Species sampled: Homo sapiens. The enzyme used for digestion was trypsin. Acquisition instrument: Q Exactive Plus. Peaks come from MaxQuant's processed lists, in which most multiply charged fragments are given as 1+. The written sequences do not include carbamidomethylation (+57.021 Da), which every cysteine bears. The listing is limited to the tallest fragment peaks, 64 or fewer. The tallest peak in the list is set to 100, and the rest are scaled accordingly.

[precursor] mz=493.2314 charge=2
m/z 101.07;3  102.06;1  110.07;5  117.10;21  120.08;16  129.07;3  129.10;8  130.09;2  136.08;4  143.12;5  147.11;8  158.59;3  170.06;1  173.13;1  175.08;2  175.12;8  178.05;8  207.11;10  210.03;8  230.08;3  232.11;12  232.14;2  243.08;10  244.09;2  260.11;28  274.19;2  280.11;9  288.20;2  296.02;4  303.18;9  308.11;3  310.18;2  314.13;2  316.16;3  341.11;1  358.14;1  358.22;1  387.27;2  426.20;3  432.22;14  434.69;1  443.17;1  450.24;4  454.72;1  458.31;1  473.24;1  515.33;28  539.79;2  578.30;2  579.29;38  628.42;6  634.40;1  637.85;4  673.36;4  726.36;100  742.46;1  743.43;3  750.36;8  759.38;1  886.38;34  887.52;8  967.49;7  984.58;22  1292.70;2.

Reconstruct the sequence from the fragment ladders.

The precursor sits at m/z 493.2314 with charge 2+, so the neutral mass is 984.448 Da.

Reading the y ions from the C-terminus, with water plus a proton (19.018) as the start:
y1 175.12: +156.10 = R
y2 232.14: +57.02 = G
y3 303.18: +71.04 = A
y4 432.22: +129.04 = E
y5 579.29: +147.07 = F
y6 726.36: +147.07 = F
y7 886.38: +160.02 = C(+57.02)
Going from the last y ion to the whole peptide (MH+): 99.08 = V

Match = VCFFEAGR, mass (calc.) = 984.449 Da.

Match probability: 99%
Ion assignments: 101.07 = internal AG-CO; 102.06 = immonium E; 120.08 = immonium F; 129.07 = internal AG; 175.12 = y_1; 232.11 = a_2; 232.14 = y_2; 260.11 = b_2; 280.11 = internal CF-CO; 303.18 = y_3; 308.11 = internal CF; 432.22 = y_4; 434.69 = y_7-H2O^2; 579.29 = y_5; 726.36 = y_6; 886.38 = y_7